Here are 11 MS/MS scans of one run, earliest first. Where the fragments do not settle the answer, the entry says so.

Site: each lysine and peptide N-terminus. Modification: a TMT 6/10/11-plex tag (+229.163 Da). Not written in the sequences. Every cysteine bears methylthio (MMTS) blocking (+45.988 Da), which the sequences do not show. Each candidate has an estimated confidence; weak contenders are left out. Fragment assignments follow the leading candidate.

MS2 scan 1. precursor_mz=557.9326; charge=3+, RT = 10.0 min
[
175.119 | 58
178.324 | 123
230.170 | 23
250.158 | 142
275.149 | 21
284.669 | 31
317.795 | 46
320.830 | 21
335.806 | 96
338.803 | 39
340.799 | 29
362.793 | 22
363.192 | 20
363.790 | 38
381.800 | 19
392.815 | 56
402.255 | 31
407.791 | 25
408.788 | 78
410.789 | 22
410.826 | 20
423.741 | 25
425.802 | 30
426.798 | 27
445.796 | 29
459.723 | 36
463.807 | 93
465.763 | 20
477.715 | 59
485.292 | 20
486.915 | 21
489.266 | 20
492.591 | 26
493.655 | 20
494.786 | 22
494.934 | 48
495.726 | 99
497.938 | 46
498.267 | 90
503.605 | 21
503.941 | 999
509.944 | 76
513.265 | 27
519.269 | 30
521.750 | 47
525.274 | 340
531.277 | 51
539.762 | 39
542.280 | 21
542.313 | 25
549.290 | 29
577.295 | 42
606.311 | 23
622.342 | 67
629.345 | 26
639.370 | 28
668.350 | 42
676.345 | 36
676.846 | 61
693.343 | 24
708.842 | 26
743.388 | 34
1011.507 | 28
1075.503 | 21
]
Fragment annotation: 175.119: y1 | 250.158: y4^2 | 402.255: b2 | 549.290: b3 | 606.311: b4 | 693.343: b5 | 284.669: y5-H3PO4^2 | 639.370: y6-H3PO4 | 513.265: y10-H3PO4^2 | 485.292: b3-CH4SO | 531.277: b3-H2O | 542.313: b4-CH4SO | 629.345: b5-CH4SO | 743.388: b6-CH4SO | 1075.503: b9-H3PO4 | 525.274: prec-H3PO4^3 | 230.170: intact tag
Candidates: {"TAM(+15.99)GSNQAS(+79.97)PARR": "99%"}
Chemical formula: C60[13C]4H112N22[15N]O25PS
Source protein: Protein Niban 1 (Niban1, Q3UW53)
Observed mass: 1670.776 Da

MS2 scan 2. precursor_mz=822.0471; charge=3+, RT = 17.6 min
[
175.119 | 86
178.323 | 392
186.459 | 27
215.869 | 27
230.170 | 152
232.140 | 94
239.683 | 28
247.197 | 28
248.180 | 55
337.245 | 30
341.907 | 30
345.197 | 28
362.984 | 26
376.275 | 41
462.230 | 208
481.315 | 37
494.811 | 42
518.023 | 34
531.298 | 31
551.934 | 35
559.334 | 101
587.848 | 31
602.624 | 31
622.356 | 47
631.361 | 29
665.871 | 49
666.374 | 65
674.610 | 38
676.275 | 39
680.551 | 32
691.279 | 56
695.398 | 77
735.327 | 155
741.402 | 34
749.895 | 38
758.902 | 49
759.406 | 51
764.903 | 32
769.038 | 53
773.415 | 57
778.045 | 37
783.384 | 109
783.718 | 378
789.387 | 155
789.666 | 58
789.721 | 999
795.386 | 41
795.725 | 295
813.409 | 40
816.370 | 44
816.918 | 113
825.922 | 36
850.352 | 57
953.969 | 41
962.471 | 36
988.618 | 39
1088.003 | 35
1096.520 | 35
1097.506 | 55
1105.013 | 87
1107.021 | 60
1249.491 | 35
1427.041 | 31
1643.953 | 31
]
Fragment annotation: 175.119: y1 | 232.140: y2 | 462.230: y4 | 735.327: y7 | 850.352: y8 | 988.618: b5 | 494.811: b5^2 | 559.334: b6^2 | 587.848: b7^2 | 631.361: b8^2 | 1249.491: y13-H3PO4 | 622.356: b8-H2O^2 | 665.871: b9-H3PO4^2 | 758.902: b11-H3PO4^2 | 1096.520: b18-H3PO4^2 | 789.387: prec-H3PO4^3 | 816.370: prec-NH3^3 | 230.170: intact tag | 666.374: b9-H3PO4^2 13C | 759.406: b11-H3PO4^2 13C
Candidates: {"AKTTQEGSS(+79.97)ADDTGDTEGR": "50%", "AKTTQEGS(+79.97)SADDTGDTEGR": "45%"}
Source protein: Transcriptional regulator ATRX (Atrx, Q61687)
Observed mass: 2463.119 Da

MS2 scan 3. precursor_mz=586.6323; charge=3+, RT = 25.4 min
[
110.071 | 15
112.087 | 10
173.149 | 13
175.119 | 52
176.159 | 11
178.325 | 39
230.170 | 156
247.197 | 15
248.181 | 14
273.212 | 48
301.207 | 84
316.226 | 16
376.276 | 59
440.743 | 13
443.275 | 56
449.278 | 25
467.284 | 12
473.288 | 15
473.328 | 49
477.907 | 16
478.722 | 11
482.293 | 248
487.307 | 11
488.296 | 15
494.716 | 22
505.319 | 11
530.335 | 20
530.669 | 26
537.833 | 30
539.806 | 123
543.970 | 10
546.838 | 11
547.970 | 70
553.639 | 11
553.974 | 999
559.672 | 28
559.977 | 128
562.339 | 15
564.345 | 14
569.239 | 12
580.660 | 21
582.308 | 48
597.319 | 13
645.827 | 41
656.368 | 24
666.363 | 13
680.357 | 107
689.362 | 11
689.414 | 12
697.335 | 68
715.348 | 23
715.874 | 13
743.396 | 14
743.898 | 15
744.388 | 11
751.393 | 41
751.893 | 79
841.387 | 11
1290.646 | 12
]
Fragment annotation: 175.119: y1 | 482.293: y7^2 | 539.806: y8^2 | 597.319: y9^2 | 301.207: b1 | 689.414: y4-NH3 | 473.288: y7-H2O^2 | 680.357: y11-H3PO4^2 | 467.284: b3-H3PO4 | 582.308: b4-H3PO4 | 697.335: b5-H3PO4 | 841.387: b7-H3PO4 | 656.368: b9-H3PO4^2 | 743.396: b11-H3PO4^2 | 273.212: a1 | 553.974: prec-H3PO4^3 | 112.087: R-NH3 immonium | 230.170: intact tag | 743.898: b11-H3PO4^2 13C
Candidates: {"APS(+79.97)DDGSLKSSR": "99%"}
Chemical formula: C64[13C]8H123N18[15N]2O28P
Source protein: Unconventional myosin-XVIIIa (Myo18a, A0A4Y5WWJ7)
Observed mass: 1756.875 Da

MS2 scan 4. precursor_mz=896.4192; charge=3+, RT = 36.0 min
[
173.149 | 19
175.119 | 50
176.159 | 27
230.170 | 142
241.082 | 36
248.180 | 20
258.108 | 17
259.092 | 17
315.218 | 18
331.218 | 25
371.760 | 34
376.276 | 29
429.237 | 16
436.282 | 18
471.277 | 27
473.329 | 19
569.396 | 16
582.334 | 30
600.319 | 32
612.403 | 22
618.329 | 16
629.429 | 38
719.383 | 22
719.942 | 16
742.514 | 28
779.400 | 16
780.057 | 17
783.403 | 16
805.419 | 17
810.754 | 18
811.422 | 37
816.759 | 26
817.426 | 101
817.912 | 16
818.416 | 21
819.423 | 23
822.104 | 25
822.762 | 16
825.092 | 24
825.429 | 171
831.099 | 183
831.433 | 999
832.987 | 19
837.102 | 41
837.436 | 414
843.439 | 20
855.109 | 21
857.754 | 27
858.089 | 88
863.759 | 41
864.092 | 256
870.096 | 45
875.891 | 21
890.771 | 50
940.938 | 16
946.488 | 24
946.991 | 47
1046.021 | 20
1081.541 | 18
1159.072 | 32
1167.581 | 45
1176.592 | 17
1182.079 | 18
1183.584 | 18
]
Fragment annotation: 175.119: y1 | 629.429: y3 | 315.218: y3^2 | 742.514: y4 | 371.760: y4^2 | 436.282: y5^2 | 582.334: y7^2 | 783.403: y11^2 | 331.218: b1 | 612.403: y3-NH3 | 817.912: y12-H3PO4^2 | 946.488: y14-H3PO4^2 | 471.277: b3-H3PO4 | 600.319: b4-H3PO4 | 429.237: b6-H3PO4^2 | 863.759: prec-H3PO4^3 | 230.170: intact tag | 818.416: y12-H3PO4^2 13C | 946.991: y14-H3PO4^2 13C
Candidates: {"TAS(+79.97)ETRS(+79.97)EGSEYEEIPKR": "35%", "TASET(+79.97)RS(+79.97)EGSEYEEIPKR": "20%", "TAS(+79.97)ETRSEGS(+79.97)EYEEIPKR": "10%", "TASET(+79.97)RSEGS(+79.97)EYEEIPKR": "5%", "other": "30%"}
Observed mass: 2686.236 Da

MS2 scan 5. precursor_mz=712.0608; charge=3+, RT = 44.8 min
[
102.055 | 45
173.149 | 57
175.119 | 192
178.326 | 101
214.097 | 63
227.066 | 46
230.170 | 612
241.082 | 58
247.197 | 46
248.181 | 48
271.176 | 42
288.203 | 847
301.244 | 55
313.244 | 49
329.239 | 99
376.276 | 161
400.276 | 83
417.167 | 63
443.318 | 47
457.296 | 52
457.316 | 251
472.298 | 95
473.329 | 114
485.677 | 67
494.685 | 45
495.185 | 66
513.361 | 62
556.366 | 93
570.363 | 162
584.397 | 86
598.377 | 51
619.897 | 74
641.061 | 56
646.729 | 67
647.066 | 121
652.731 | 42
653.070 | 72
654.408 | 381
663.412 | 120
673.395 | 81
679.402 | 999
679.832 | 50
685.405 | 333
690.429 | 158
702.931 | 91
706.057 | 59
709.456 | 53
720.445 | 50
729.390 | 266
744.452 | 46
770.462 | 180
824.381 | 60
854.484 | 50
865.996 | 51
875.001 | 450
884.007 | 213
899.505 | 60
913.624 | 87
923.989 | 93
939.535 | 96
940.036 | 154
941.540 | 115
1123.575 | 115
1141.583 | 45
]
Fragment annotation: 175.119: y1 | 288.203: y2 | 729.390: y6 | 329.239: b1 | 457.296: b2 | 556.366: b3 | 913.624: b4 | 457.316: b4^2 | 570.363: b6^2 | 619.897: b7^2 | 923.989: b12^2 | 271.176: y2-NH3 | 1123.575: y10-H3PO4 | 854.484: y13-H3PO4^2 | 654.408: b8-H3PO4^2 | 702.931: b9-H3PO4^2 | 875.001: b12-H3PO4^2 | 301.244: a1 | 679.402: prec-H3PO4^3 | 706.057: prec-H2O^3 | 102.055: E immonium | 230.170: intact tag
Candidates: {"VQVKPEVS(+79.97)PTQDIR": "99%"}
Chemical formula: C85[13C]8H159N22[15N]2O30P
Source protein: RanBP-type and C3HC4-type zinc finger-containing protein 1 (Rbck1, Q9WUB0)
Observed mass: 2133.161 Da

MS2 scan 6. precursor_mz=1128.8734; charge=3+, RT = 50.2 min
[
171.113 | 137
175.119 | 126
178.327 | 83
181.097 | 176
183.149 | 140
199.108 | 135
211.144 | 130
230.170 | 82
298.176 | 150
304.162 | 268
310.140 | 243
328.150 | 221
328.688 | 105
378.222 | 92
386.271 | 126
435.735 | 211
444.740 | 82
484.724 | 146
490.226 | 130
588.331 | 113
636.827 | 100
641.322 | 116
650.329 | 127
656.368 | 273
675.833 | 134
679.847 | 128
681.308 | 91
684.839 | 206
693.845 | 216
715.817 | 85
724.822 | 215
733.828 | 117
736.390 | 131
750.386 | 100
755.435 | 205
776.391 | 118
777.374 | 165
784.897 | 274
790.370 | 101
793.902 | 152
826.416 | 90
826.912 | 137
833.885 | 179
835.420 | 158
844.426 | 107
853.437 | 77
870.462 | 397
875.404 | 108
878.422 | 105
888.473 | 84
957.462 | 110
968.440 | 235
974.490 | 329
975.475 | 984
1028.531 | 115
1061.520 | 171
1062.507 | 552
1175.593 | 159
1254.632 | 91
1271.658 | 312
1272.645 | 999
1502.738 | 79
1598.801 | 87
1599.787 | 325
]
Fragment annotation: 175.119: y1 | 304.162: y2 | 490.226: y4 | 777.374: y7 | 878.422: y8 | 975.475: y9 | 1062.507: y10 | 1175.593: y11 | 1272.645: y12 | 636.827: y12^2 | 1502.738: y14 | 1599.787: y15 | 386.271: b1 | 968.440: b6 | 484.724: b6^2 | 957.462: y9-H2O | 1254.632: y12-H2O | 656.368: b4-H3PO4 | 328.688: b4-H3PO4^2 | 755.435: b5-H3PO4 | 378.222: b5-H3PO4^2 | 870.462: b6-H3PO4 | 435.735: b6-H3PO4^2 | 1028.531: b8-H3PO4 | 650.329: b11-H3PO4^2 | 693.845: b12-H3PO4^2 | 733.828: b12-H2O^2 | 750.386: b13-H3PO4^2 | 790.370: b13-H2O^2 | 793.902: b14-H3PO4^2 | 833.885: b14-H2O^2 | 844.426: b15-H3PO4^2 | 171.113: internal-LG | 181.097: internal-TP-H2O | 183.149: internal-PL-CO | 199.108: internal-TP | 211.144: internal-PL | 298.176: internal-PLS | 310.140: internal-PTE-H2O | 328.150: internal-PTE | 230.170: intact tag
Candidates: {"RSNS(+79.97)VDTGPSSSLSTPTEPLSPTSSLGEER": "60%", "RS(+79.97)NSVDTGPSSSLSTPTEPLSPTSSLGEER": "35%"}
Source protein: Glycogen [starch] synthase, muscle (Gys1, Q9Z1E4)
Observed mass: 3383.598 Da

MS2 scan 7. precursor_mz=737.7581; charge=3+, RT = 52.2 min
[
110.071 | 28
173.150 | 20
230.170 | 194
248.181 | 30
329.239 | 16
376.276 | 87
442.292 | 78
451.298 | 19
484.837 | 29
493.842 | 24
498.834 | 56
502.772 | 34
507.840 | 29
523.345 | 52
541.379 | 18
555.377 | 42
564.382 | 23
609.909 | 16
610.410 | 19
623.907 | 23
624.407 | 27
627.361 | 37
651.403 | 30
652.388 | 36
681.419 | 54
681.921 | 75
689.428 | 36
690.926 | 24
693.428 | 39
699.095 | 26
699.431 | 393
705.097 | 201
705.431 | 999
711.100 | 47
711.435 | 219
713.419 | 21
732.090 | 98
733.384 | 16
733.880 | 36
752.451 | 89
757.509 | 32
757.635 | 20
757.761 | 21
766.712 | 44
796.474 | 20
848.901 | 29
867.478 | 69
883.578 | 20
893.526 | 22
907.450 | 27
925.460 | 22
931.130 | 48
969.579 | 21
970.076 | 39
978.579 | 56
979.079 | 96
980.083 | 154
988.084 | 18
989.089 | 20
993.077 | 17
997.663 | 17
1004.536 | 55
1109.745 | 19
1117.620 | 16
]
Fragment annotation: 376.276: y1 | 523.345: y2 | 651.403: y3 | 752.451: y4 | 867.478: y5 | 1004.536: y6 | 502.772: y6^2 | 1117.620: y7 | 329.239: b1 | 883.578: b4-H3PO4 | 442.292: b4-H3PO4^2 | 498.834: b5-H3PO4^2 | 1109.745: b6-H3PO4 | 555.377: b6-H3PO4^2 | 623.907: b7-H3PO4^2 | 681.419: b8-H3PO4^2 | 705.097: prec-H3PO4^3 | 110.071: H immonium | 230.170: intact tag | 624.407: b7-H3PO4^2 13C | 681.921: b8-H3PO4^2 13C
Candidates: {"VNKT(+79.97)IIHDTQFK": "99%"}
Chemical formula: C89[13C]12H167N21[15N]3O28P
Source protein: Titin (Ttn, A2ASS6)
Observed mass: 2210.252 Da

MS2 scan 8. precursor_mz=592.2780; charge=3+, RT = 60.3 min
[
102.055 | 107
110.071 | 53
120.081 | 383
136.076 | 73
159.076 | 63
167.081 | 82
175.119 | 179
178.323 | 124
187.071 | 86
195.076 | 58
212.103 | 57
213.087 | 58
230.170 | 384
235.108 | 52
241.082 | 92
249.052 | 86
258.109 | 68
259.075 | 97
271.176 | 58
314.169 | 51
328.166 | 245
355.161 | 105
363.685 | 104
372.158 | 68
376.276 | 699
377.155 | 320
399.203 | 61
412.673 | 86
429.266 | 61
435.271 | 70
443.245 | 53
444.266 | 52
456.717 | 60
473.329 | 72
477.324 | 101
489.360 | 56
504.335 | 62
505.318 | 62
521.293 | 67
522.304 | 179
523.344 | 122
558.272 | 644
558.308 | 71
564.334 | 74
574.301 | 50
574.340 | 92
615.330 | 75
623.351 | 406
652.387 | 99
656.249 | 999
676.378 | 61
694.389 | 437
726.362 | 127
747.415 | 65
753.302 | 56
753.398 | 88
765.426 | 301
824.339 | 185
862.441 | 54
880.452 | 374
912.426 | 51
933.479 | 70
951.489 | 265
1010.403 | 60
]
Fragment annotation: 175.119: y1 | 435.271: y3 | 522.304: y4 | 623.351: y5 | 694.389: y6 | 765.426: y7 | 880.452: y8 | 951.489: y9 | 656.249: b4 | 753.302: b5 | 824.339: b6 | 1010.403: b8 | 271.176: y2-NH3 | 676.378: y6-H2O | 747.415: y7-H2O | 862.441: y8-H2O | 933.479: y9-H2O | 443.245: b3-H3PO4 | 558.272: b4-H3PO4 | 726.362: b6-H3PO4 | 912.426: b8-H3PO4 | 159.076: internal-AD-CO | 187.071: internal-AD | 213.087: internal-DP | 235.108: internal-SF | 258.109: internal-AAD | 355.161: internal-DPAA | 120.081: F immonium | 230.170: intact tag
Candidates: {"SGS(+79.97)DPAADAATSFLR": "65%", "S(+79.97)GSDPAADAATSFLR": "30%"}
Observed mass: 1773.812 Da

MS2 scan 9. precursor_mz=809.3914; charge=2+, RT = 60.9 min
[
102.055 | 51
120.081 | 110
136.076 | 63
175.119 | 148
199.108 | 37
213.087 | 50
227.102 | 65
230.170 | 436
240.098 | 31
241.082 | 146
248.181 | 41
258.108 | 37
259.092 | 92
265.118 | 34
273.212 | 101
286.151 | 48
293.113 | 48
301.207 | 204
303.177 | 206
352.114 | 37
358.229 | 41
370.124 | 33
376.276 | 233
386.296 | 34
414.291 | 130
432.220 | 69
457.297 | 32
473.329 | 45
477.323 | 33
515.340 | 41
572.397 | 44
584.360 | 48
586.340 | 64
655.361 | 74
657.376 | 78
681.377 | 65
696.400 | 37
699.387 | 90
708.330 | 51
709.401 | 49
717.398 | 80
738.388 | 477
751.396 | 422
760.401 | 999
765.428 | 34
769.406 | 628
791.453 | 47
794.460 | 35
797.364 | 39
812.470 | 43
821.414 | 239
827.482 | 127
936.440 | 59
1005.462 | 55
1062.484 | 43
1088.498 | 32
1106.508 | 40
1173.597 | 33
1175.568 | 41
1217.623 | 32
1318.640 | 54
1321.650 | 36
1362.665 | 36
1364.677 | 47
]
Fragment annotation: 175.119: y1 | 303.177: y2 | 432.220: y3 | 708.330: y5 | 821.414: y6 | 936.440: y7 | 301.207: b1 | 414.291: b2 | 515.340: b3 | 797.364: b5 | 286.151: y2-NH3 | 1005.462: y8-H3PO4 | 1106.508: y9-H3PO4 | 584.360: b4-H3PO4 | 699.387: b5-H3PO4 | 812.470: b6-H3PO4 | 1217.623: b9-H3PO4 | 273.212: a1 | 386.296: a2 | 760.401: prec-H3PO4^2 | 240.098: internal-EQ-H2O | 241.082: internal-EE-H2O | 258.108: internal-EQ | 259.092: internal-EE | 102.055: E immonium | 120.081: F immonium | 230.170: intact tag
Candidates: {"ALTS(+79.97)DIFEEQR": "99%"}
Chemical formula: C64[13C]4H110N16[15N]O26P
Source protein: Ribosyldihydronicotinamide dehydrogenase [quinone] (Nqo2, Q9JI75)
Observed mass: 1616.768 Da

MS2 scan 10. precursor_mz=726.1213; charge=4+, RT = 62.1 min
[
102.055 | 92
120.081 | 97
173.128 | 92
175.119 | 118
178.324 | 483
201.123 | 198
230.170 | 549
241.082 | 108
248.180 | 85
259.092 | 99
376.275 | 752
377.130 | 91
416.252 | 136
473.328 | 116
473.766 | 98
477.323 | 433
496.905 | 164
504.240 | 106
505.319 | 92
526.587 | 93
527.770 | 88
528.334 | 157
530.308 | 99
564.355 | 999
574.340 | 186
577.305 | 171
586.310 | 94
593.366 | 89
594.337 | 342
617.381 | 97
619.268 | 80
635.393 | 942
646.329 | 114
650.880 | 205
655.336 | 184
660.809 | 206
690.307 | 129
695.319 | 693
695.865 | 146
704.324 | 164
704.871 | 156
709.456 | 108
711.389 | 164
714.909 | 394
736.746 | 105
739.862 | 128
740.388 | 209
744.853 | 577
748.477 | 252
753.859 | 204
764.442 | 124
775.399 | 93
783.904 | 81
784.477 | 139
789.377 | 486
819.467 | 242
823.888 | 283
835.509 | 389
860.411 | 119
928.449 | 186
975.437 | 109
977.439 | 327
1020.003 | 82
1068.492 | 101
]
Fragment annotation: 376.275: y1 | 477.323: y2 | 564.355: y3 | 635.393: y4 | 748.477: y5 | 835.509: y6 | 586.310: b7^2 | 660.809: b8^2 | 704.324: b9^2 | 753.859: b10^2 | 789.377: b11^2 | 977.439: b15^2 | 617.381: y4-H2O | 527.770: b6-H2O^2 | 577.305: b7-H2O^2 | 655.336: b9-H3PO4^2 | 695.319: b9-H2O^2 | 704.871: b10-H3PO4^2 | 744.853: b10-H2O^2 | 740.388: b11-H3PO4^2 | 783.904: b12-H3PO4^2 | 823.888: b12-H2O^2 | 928.449: b15-H3PO4^2 | 1068.492: b17-H2O^2 | 173.128: internal-IS-CO | 201.123: internal-IS | 377.130: internal-SSSD | 230.170: intact tag
Candidates: {"KGSSS(+79.97)SVCSVASSSDISLASTK": "30%", "KGSS(+79.97)SSVCSVASSSDISLASTK": "25%", "KGS(+79.97)SSSVCSVASSSDISLASTK": "20%", "KGSSSS(+79.97)VCSVASSSDISLASTK": "20%"}
Source protein: E3 ubiquitin-protein ligase HECTD1 (Hectd1, Q69ZR2)
Observed mass: 2900.456 Da

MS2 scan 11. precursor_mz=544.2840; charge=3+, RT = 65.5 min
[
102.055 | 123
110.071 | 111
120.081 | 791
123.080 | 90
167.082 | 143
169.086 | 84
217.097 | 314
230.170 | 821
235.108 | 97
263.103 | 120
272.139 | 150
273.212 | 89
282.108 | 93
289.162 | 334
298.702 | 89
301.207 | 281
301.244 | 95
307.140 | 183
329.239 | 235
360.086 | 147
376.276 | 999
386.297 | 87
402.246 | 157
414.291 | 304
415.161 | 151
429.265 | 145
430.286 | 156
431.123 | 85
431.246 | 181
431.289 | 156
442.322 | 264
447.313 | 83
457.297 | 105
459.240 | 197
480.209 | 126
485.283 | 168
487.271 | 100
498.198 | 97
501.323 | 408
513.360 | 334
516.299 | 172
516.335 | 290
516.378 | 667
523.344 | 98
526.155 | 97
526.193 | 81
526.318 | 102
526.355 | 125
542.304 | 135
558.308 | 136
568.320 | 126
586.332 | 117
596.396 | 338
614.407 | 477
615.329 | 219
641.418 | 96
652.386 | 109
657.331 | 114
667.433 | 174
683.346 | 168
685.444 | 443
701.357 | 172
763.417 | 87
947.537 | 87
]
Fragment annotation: 289.162: y3 | 402.246: y4 | 329.239: b1 | 442.322: b2 | 513.360: b3 | 614.407: b4 | 685.444: b5 | 947.537: b7 | 485.283: y5-H3PO4 | 586.332: y6-H3PO4 | 701.357: y7-H3PO4 | 596.396: b4-H2O | 667.433: b5-H2O | 301.244: a1 | 120.081: F immonium | 230.170: intact tag
Candidates: {"VLATAFDTT(+79.97)LGGR": "90%", "VLATAFDT(+79.97)TLGGR": "10%"}
Chemical formula: C66[13C]4H117N17[15N]O24P
Source protein: Heat shock 70 kDa protein 4 (Hspa4, Q61316)
Observed mass: 1629.830 Da

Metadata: Sample origin: Mus musculus. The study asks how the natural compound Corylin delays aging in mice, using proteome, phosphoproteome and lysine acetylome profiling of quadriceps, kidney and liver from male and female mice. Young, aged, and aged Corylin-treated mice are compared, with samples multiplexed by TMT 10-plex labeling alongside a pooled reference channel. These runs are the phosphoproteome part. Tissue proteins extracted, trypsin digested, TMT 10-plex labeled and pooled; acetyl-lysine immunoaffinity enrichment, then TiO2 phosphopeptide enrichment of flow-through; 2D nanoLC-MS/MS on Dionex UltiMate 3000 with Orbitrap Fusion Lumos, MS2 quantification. Experimental condition: strain: C57BL/6J; material: quadriceps muscle; extract: TiO2 phosphopeptide enrichment (acetyl-lysine flow-through); sex: male; mixed groups: young, aged, aged + Corylin, pooled reference. Protein cleavage by trypsin. Which instrument? Orbitrap Fusion Lumos.